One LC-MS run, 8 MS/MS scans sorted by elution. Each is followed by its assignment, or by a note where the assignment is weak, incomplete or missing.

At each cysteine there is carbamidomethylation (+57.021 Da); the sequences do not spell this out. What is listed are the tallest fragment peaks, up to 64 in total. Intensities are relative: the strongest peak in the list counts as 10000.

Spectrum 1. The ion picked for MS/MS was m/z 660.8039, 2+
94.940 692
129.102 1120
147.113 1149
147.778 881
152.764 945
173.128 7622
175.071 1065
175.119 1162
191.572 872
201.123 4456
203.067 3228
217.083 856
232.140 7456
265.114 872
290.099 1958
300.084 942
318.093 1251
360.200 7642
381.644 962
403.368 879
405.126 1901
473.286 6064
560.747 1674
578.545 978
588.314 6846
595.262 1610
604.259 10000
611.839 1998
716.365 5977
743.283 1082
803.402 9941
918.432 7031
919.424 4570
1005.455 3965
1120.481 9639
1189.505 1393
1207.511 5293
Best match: LSN[Deamidated]SDSQDIQGR
Certainty: 0.99
Runners-up: nothing close
Calculated mass: 1319.5953 Da
Precursor error: -1.6 ppm
Peak annotations: y(11)(2+) at 604.259 | y(7) at 803.402 | y(10) at 1120.481 | y(3) at 360.200 | a(2) at 173.128 | y(2) at 232.140 | y(8) at 918.432 | y(5) at 588.314 | y(4) at 473.286 | y(6) at 716.365 | y(11) at 1207.511 | b(2) at 201.123 | y(9) at 1005.455 | SN[Deamidated] internal at 203.067 | SN[Deamidated]S internal at 290.099 | SN[Deamidated]SD internal at 405.126 | y(10)(2+) at 560.747 | y(11)-H2O(2+) at 595.262 | y(11)-H2O at 1189.505 | N[Deamidated]SD internal at 318.093 | y(1) at 175.119 | SN[Deamidated]-CO internal at 175.071 | N[Deamidated]SD-H2O internal at 300.084

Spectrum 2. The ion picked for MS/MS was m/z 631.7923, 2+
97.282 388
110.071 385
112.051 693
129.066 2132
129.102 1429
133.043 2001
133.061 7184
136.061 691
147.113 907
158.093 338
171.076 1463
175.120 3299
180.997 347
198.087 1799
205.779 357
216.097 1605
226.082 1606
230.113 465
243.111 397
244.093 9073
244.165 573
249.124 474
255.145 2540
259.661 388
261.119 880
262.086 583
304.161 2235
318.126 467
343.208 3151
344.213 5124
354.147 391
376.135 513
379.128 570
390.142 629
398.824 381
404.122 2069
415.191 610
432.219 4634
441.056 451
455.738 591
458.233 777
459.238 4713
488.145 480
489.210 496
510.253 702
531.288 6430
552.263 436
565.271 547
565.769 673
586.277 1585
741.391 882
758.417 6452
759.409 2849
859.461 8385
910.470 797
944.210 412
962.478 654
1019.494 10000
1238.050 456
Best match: NQ[Deamidated]CTQVVQER
Certainty: 0.55
Runners-up: N[Deamidated]QCTQVVQER - 0.40
Peak annotations, assuming the first: y(8) at 1019.494 | b(2) at 244.093 | y(7) at 859.461 | y(6) at 758.417 | y(4) at 531.288 | y(3) at 432.219 | y(1) at 175.120 | y(2) at 304.161 | b(3) at 404.122 | Imm-C(cam) at 133.043 | b(2)-H2O at 226.082 | a(2) at 216.097 | y(6)-NH3 at 741.391 | y(8)(2+) at 510.253 | y(9)-H2O(2+) at 565.769 | CTQ internal at 390.142 | y(3)-NH3 at 415.191 | CT internal at 262.086 | CTQV internal at 489.210 | b(4)-NH3 at 488.145 | TQ internal at 230.113 | y(1)-NH3 at 158.093

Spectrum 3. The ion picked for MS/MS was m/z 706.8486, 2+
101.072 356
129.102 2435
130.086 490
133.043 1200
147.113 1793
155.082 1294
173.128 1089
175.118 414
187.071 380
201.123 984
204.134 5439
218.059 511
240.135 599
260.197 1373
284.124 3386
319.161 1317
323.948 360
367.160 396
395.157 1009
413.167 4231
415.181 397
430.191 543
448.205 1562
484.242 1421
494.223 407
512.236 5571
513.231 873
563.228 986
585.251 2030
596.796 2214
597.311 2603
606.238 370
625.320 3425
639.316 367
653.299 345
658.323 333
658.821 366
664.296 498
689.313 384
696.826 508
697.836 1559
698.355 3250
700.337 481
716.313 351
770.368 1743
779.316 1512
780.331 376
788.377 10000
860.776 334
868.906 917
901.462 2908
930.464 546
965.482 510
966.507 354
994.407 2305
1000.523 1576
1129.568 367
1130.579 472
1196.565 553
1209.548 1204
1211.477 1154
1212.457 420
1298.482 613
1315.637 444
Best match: PGEEVIPKDEN[Deamidated]GK
Certainty: 0.99
Runners-up: nothing close
Calculated mass: 1411.6831 Da
Precursor error: -0.3 ppm
Peak annotations: y(7) at 788.377 | b(5) at 512.236 | y(2) at 204.134 | b(4) at 413.167 | b(6) at 625.320 | b(3) at 284.124 | y(8) at 901.462 | y(1)-H2O at 129.102 | PKDEN[Deamidated] internal at 585.251 | y(1) at 147.113 | y(7)-H2O at 770.368 | y(9) at 1000.523 | y(4) at 448.205 | a(5) at 484.242 | y(3) at 319.161 | b(2) at 155.082 | b(4)-H2O at 395.157 | y(5) at 563.228 | y(4)-H2O at 430.191 | y(1)-NH3 at 130.086 | y(10)+i at 1130.579 | y(12) at 1315.637 | b(5)-H2O at 494.223 | GEEV internal at 415.181 | GE internal at 187.071 | y(10) at 1129.568 | y(12)(2+)+i at 658.821 | y(12)(2+) at 658.323

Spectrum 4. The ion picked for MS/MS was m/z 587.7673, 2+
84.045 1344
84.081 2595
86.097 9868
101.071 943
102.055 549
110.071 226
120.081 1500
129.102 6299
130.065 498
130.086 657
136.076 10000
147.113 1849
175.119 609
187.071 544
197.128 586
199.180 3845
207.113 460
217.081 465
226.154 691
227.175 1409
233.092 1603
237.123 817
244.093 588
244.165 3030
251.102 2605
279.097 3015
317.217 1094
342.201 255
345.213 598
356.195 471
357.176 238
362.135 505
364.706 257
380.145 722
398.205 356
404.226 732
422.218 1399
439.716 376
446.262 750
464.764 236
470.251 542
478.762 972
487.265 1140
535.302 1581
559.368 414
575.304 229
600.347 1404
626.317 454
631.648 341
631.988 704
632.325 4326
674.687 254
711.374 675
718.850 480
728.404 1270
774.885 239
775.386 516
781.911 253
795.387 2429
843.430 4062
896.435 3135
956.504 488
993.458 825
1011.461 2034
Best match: YDTYGEEGLK
Certainty: 0.99
Runners-up: nothing close
Calculated mass: 1173.5190 Da
Precursor error: +0.9 ppm
Peak annotations: Imm-Y at 136.076 | Imm-L/I at 86.097 | y(1)-H2O at 129.102 | y(6) at 632.325 | y(8) at 896.435 | b(2) at 279.097 | a(2) at 251.102 | Imm-K-NH3 at 84.081 | y(7) at 795.387 | y(9) at 1011.461 | y(1) at 147.113 | Imm-E-H2O at 84.045 | y(3) at 317.217 | y(9)-H2O at 993.458 | y(4) at 446.262 | b(3) at 380.145 | y(1)-NH3 at 130.086 | Imm-E at 102.055 | GE internal at 187.071 | b(3)-H2O at 362.135 | DT internal at 217.081 | y(8)-H2O(2+) at 439.716 | y(5) at 575.304

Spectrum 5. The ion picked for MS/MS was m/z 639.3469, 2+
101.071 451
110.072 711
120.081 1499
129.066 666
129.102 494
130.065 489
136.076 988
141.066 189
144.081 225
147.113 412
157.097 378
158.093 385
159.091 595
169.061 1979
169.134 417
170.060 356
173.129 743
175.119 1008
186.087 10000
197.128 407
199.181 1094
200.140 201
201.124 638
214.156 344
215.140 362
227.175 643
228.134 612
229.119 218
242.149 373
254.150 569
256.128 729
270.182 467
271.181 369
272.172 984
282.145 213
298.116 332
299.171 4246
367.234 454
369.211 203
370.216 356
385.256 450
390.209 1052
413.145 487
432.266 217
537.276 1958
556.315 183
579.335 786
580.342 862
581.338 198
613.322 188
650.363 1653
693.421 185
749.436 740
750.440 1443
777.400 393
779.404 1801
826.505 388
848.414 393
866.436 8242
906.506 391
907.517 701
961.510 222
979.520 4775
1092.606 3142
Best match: GQLLSELFTNR
Certainty: 0.95
Runners-up: nothing close
Calculated mass: 1276.6776 Da
Precursor error: +1.3 ppm
Peak annotations: b(2) at 186.087 | y(7) at 866.436 | y(8) at 979.520 | b(3) at 299.171 | y(9) at 1092.606 | b(2)-NH3 at 169.061 | y(4) at 537.276 | y(6) at 779.404 | y(5) at 650.363 | Imm-F at 120.081 | LL-CO internal at 199.181 | y(3) at 390.209 | y(1) at 175.119 | LS-CO internal at 173.129 | LL internal at 227.175 | LS internal at 201.124 | Imm-Q at 101.071 | a(2) at 158.093 | QL internal at 242.149 | QL-CO internal at 214.156 | y(8)-H2O at 961.510 | b(3)-NH3 at 282.145

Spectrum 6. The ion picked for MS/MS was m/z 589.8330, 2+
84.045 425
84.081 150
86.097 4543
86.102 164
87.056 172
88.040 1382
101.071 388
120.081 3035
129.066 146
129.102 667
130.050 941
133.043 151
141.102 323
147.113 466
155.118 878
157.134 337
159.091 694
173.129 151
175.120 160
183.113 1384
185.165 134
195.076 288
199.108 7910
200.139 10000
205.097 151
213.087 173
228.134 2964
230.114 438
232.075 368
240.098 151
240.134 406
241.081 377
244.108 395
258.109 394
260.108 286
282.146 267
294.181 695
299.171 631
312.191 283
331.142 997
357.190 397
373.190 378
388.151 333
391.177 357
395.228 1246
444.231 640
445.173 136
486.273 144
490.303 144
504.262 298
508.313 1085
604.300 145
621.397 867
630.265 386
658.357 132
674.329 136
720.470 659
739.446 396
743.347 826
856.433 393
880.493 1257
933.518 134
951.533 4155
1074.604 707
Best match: NIACVILTFK
Certainty: 0.99
Runners-up: nothing close
Calculated mass: 1177.6529 Da
Precursor error: -1.2 ppm
Peak annotations: a(2) at 200.139 | Imm-L/I at 86.097 | y(8) at 951.533 | Imm-F at 120.081 | b(2) at 228.134 | y(7) at 880.493 | y(3) at 395.228 | y(4) at 508.313 | ACV internal at 331.142 | y(5) at 621.397 | y(2) at 294.181 | y(1)-H2O at 129.102 | y(6) at 720.470 | IACV internal at 444.231 | b(3) at 299.171 | y(1) at 147.113 | CVI internal at 373.190 | AC internal at 232.075 | CV internal at 260.108 | b(3)-NH3 at 282.146 | a(1) at 87.056 | Imm-C(cam) at 133.043 | Imm-K-NH3 at 84.081 | y(4)-H2O at 490.303 | CVIL internal at 486.273 | y(8)-H2O at 933.518

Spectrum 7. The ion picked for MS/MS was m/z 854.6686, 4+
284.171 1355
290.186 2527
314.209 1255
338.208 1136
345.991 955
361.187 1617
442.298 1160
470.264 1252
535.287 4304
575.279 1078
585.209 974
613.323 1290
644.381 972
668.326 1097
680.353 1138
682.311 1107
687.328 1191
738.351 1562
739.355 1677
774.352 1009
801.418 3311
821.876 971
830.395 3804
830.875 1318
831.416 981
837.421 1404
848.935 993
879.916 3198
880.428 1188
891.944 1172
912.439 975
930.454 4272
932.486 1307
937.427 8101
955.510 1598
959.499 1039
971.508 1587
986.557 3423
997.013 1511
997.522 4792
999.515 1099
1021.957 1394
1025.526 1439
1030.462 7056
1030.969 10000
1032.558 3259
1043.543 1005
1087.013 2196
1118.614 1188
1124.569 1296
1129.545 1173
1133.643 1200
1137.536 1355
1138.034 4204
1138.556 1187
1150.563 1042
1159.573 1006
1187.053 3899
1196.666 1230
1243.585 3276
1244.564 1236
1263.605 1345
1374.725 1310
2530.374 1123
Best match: SLLGSVSDNGIVTLWDVNSQSPYHNFDSVHK
Certainty: 0.90
Runners-up: nothing close
Calculated mass: 3414.6480 Da
Precursor error: -0.8 ppm
Peak annotations: y(17)(2+)+i at 1030.969 | y(16)(2+) at 937.427 | y(17)(2+) at 1030.462 | b(10) at 930.454 | y(20)(2+) at 1187.053 | y(10) at 1243.585 | y(15)(2+) at 879.916 | y(18)(2+) at 1087.013 | b(11)-H2O at 1025.526 | y(17)-NH3(2+) at 1021.957 | y(2) at 284.171 | y(19)(2+) at 1137.536 | y(22)-NH3(2+) at 1263.605 | b(3) at 314.209 | b(11) at 1043.543 | b(10)-H2O at 912.439 | y(14)-NH3(2+) at 821.876

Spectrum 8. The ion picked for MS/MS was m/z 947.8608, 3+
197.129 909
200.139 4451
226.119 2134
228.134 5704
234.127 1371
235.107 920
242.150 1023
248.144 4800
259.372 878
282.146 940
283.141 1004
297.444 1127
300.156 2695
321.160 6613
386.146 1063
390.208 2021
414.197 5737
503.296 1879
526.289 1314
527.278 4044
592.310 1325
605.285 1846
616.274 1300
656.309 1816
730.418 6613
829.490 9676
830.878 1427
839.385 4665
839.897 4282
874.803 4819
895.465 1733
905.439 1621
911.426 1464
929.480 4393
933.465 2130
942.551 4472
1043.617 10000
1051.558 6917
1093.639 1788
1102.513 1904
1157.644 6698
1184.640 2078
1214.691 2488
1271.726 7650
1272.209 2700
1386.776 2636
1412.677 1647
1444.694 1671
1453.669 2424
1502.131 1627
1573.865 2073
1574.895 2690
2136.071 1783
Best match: DALNIETAIKTKGVDEVTIVNILTNR selected as M+1
Certainty: 0.90
Runners-up: nothing close
Calculated mass: 2839.5655 Da
Peak annotations: y(9) at 1043.617 | y(7) at 829.490 | y(11) at 1271.726 | b(10)-H2O at 1051.558 | y(21)(2+) at 1157.644 | y(6) at 730.418 | b(4) at 414.197 | LN internal at 228.134 | LN-CO internal at 200.139 | b(5) at 527.278 | b(3) at 300.156 | y(12) at 1386.776 | y(3) at 390.208 | y(4) at 503.296 | b(10)-H2O(2+) at 526.289 | b(3)-H2O at 282.146

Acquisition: Species of origin: Homo sapiens. Sample details: run type: fraction series; strain: MHCC97H; material: cells; health: hepatocellular carcinoma; method: Q Exactive, data-dependent LC-MS/MS; fraction: fraction 14. Fragmentation was done with HCD.